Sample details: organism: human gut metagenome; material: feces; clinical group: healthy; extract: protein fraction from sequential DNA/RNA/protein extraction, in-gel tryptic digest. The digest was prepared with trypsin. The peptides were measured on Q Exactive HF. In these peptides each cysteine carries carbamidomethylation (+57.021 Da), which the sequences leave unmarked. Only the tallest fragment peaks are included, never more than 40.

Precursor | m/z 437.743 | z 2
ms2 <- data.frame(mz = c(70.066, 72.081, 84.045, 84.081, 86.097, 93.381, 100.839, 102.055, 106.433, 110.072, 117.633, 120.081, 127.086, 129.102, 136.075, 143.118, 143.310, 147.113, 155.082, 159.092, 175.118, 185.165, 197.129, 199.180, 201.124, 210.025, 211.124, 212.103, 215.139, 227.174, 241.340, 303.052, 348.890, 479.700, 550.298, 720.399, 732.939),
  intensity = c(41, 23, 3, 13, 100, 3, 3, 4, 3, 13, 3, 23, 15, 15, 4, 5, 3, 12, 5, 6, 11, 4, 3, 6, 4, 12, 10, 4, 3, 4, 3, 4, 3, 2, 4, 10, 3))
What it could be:
1. GPGIDLFR (prob. 85%)
PTMs: none
Elemental formula: C40H63N11O11
Calculated mass: 873.4709 Da
Explained intensity: 55%
Bond coverage: 4 of 7
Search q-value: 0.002
What each peak is:
175.118	y1
550.298	y4
720.399	y6
155.082	b2
212.103	b3
127.086	a2
70.066	imm. P
86.097	imm. L/I
120.081	imm. F